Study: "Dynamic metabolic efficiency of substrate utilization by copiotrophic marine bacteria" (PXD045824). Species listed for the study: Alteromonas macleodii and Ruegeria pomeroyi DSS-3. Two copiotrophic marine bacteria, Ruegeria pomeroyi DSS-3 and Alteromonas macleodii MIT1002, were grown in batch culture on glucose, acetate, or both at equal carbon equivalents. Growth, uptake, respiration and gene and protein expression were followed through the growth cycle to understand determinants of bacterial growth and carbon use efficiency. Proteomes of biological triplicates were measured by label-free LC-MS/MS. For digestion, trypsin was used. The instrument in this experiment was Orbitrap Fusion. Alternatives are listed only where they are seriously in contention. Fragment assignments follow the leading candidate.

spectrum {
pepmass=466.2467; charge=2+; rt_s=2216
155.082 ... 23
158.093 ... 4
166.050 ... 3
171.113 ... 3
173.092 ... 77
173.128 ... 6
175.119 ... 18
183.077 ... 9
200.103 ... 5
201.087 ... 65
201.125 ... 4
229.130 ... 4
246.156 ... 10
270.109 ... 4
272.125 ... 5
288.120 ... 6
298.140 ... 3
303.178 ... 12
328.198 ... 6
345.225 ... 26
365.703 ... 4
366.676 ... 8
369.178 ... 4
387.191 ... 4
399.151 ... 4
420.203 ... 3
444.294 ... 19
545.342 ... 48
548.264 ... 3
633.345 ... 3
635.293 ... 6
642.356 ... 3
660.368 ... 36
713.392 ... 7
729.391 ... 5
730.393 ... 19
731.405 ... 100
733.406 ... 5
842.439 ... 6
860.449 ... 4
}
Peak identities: y1 +R at 175.12 | y2 +A at 246.16 | y3 +V at 345.23 | y4 +V at 444.29 | y5 +T at 545.34 | y6 +D at 660.37 | y7 +A at 731.41 | y8 +E at 860.45 | b2 +AE at 201.09 | b3 +A at 272.13 | y1-NH3 at 158.09 | y2-NH3 at 229.13 | y3-NH3 at 328.20 | y6-H2O at 642.36 | y7-H2O at 713.39 | y8-H2O at 842.44 | b2-H2O at 183.08 | a2 at 173.09 | internal VA at 171.11 | internal TV-CO at 173.13 | internal TV at 201.13 | internal ADT-H2O at 270.11 | internal ADT at 288.12 | internal ADTV at 387.19
Top hit: AEADTVVAR
Certainty: 0.99
Mods: none
Monoisotopic mass: 930.4771 Da
Precursor mass error: +1.9 ppm
Matched intensity: 81%
Bond coverage: 8 of 8